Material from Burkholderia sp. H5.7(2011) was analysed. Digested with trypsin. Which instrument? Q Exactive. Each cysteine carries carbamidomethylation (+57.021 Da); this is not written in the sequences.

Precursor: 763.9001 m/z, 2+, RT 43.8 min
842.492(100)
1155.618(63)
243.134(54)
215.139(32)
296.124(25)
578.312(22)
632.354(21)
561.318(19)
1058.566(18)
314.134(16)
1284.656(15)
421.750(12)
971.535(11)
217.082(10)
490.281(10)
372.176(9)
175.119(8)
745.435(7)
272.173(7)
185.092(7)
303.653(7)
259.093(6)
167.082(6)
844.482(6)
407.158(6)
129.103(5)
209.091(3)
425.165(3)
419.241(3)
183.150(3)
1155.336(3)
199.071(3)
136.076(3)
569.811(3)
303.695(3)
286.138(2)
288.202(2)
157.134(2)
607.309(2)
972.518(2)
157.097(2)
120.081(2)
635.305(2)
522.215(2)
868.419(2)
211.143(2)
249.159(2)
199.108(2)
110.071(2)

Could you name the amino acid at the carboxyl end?
Arginine [R].

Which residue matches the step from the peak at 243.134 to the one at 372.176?
A residue mass of 129.043, that of glutamate (E), matches the observed gap of 129.042.

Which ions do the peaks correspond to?
y1 +R 175.119, y2 +L 288.202, y3 +M 419.241, y4 +A 490.281, y5 +A 561.318, y6 +A 632.354, y7 +L 745.435, y8 +P 842.492, y8^2 421.750, y9 +E 971.535, y10 +S 1058.566, y11 +P 1155.618, y11^2 578.312, y12 +E 1284.656, b2 +IE 243.134, b3 +E 372.176, a2 215.139, internal PS-CO 157.097, internal PS-H2O 167.082, internal PL-CO 183.150, internal PS 185.092, internal SE-H2O 199.071, internal PL 211.143, internal SE 217.082, internal EE 259.093, internal EPS-H2O 296.124, internal EPS 314.134

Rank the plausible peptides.
IEEPSEPLAAAMLR [99%]

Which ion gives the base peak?
m/z: 842.492 | Ion: y8 | Description: the last 8 residues (PLAAAMLR), charge 1+

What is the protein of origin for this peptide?
ClpV1 family T6SS ATPase (WI38_28080, A0A117XAV3, Burkholderia ubonensis), residues 370 to 383; it is shared, with other genes numbering 1.

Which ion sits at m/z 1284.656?
That peak, m/z 1284.656, is y12: the last 12 residues (EPSEPLAAAMLR), charge 1+.

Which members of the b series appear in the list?
b2 and b3.